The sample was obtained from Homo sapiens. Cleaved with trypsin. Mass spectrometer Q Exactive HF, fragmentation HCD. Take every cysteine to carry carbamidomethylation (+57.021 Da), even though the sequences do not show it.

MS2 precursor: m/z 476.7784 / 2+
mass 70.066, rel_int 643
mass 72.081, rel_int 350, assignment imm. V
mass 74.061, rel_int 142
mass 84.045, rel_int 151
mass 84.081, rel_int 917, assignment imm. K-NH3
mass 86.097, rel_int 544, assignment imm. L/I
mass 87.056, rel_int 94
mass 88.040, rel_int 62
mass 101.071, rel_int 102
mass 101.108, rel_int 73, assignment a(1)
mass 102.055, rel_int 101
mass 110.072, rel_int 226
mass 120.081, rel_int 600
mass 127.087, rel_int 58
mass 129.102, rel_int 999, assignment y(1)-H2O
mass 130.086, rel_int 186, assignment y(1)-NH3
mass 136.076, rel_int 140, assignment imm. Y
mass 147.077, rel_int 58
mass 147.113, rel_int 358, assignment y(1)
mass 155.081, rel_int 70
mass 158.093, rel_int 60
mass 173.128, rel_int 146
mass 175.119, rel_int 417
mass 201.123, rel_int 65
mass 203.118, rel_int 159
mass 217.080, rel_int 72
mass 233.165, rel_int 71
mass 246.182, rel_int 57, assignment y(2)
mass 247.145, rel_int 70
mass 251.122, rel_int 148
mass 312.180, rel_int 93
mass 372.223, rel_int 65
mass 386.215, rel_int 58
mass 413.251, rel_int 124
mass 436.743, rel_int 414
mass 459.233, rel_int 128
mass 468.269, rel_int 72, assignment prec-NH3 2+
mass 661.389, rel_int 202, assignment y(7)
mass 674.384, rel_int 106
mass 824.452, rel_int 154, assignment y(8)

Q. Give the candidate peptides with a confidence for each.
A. {"KYSGALSVK": "99%"}

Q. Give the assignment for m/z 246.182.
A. m/z 246.182 represents y(2), namely the last 2 residues (VK), charge 1+.

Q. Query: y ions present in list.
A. y1, y2, y7 and y8.

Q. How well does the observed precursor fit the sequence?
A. m/z calculated: 476.7767. Resulting error: +3.5 ppm.

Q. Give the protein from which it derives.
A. Ubinuclein-1 (UBN1, Q9NPG3), residues 238 to 246.